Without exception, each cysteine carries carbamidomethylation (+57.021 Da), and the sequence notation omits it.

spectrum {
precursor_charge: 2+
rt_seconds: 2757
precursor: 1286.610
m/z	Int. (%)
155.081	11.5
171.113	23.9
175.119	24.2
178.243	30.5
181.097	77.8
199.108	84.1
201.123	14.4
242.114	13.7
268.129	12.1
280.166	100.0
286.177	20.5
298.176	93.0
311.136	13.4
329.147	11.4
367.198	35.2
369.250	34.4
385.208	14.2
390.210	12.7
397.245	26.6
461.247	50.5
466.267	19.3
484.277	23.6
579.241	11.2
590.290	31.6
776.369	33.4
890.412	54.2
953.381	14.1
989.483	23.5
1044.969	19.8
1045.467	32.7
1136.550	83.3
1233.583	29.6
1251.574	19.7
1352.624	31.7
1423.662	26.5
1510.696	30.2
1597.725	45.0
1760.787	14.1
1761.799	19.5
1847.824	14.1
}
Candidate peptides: {"PTVVSPGSSYSSATDFVNWEATNR": "90%"}
Molecular formula: C112H166N30O40
Explained intensity: 88%
Bonds covered: 19 of 23
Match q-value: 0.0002
Observed mass: 2571.205 Da
Specificity: one end was not made by the enzyme
Order taken from the database: P1-T2, P6-S8, T22-N23
Peak labels:
* 155.081 = internal-PG
* 171.113 = a2
* 175.119 = y1
* 181.097 = b2-H2O
* 199.108 = b2
* 201.123 = internal-TV
* 242.114 = internal-SPG
* 280.166 = b3-H2O
* 286.177 = internal-VVS
* 298.176 = b3
* 329.147 = internal-SPGS
* 369.250 = a4
* 390.210 = y3
* 397.245 = b4
* 461.247 = y4
* 466.267 = b5-H2O
* 484.277 = b5
* 579.241 = internal-PGSSYS
* 590.290 = y5
* 776.369 = y6
* 890.412 = y7
* 989.483 = y8
* 1044.969 = y19^2
* 1045.467 = y19^2 13C
* 1136.550 = y9
* 1251.574 = y10
* 1352.624 = y11
* 1423.662 = y12
* 1510.696 = y13
* 1597.725 = y14
* 1760.787 = y15
* 1761.799 = y15 13C
* 1847.824 = y16

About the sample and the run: Material from Prevotella intermedia ATCC 25611 = DSM 20706 was analysed. The sample: strain: ATCC 25611; medium: brain-heart infusion and tryptic soy broth with hemin, vitamin K and cysteine; time: 24 h growth. The proteins were cleaved with trypsin. Instrument of acquisition: Orbitrap Fusion Lumos.